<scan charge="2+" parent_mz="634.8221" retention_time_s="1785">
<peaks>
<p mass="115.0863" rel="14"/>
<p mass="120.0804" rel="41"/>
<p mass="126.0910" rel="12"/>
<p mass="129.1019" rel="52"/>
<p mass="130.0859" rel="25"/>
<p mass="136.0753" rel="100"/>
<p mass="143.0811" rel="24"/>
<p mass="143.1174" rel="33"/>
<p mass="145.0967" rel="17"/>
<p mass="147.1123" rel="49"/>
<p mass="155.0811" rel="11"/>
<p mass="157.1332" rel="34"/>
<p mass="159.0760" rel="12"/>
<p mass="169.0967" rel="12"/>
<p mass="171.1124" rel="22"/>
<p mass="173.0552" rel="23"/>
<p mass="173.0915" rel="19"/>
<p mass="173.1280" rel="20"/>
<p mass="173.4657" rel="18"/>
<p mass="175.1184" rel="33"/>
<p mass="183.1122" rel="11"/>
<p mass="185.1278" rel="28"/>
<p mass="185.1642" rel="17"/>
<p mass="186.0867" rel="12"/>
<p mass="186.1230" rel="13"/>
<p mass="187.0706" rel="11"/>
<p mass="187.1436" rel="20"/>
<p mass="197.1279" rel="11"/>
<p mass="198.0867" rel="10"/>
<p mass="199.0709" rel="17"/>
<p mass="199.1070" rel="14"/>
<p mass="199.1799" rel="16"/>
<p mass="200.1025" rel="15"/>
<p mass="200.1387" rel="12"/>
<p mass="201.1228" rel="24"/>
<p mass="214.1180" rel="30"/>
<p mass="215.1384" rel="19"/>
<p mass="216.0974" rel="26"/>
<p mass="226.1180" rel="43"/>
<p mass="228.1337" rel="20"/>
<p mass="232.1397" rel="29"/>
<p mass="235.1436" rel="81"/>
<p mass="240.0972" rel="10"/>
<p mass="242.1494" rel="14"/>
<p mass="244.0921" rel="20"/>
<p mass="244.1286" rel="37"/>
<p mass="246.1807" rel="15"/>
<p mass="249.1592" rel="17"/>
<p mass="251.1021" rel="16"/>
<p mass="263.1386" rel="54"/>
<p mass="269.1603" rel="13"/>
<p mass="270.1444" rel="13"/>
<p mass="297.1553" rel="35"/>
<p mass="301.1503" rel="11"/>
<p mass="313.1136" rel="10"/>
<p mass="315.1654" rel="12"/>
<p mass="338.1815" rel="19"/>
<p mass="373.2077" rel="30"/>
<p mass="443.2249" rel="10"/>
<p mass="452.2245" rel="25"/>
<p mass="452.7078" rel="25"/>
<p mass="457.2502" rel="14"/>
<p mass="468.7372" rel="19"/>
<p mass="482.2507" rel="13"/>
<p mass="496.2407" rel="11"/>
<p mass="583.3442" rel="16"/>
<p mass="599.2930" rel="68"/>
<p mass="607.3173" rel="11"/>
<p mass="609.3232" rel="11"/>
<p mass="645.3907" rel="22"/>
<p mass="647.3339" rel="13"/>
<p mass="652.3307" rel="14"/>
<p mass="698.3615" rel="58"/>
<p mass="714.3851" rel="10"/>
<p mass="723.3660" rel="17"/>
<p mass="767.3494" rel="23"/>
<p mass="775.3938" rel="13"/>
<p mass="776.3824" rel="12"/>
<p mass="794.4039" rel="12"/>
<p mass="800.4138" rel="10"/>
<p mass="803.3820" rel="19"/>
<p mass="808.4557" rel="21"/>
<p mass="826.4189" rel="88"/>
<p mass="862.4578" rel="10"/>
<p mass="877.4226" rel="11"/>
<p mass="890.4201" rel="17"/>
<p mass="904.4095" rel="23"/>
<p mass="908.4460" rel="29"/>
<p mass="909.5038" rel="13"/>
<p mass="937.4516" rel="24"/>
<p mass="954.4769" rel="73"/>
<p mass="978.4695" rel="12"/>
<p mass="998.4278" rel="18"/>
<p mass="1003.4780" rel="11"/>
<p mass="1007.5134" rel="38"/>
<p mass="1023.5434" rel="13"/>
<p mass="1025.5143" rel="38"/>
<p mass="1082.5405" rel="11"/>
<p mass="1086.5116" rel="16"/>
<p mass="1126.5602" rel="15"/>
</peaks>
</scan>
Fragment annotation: 115.09 [a2], 120.08 [imm(F)], 136.08 [imm(Y)], 143.08 [b2], 175.12 [y1], 226.12 [b3-H2O], 244.13 [b3], 297.16 [b4-H2O], 301.15 [internal TAQ], 315.17 [b4], 338.18 [y2], 443.22 [b5], 452.22 [y3], 599.29 [y4], 698.36 [y5], 826.42 [y6], 937.45 [y7-NH3], 954.48 [y7], 1025.51 [y8], 1126.56 [y9]
Ranked matches:
1) AATAQQVFNYR (confidence 0.99)
Modifications: none
Mass error: -1.0 ppm
Matched intensity: 33%
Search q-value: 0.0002

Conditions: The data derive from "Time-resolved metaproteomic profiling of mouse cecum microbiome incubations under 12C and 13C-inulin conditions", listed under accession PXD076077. Cleavage enzyme: trypsin. MS instrument: Orbitrap Fusion | fragmentation: HCD.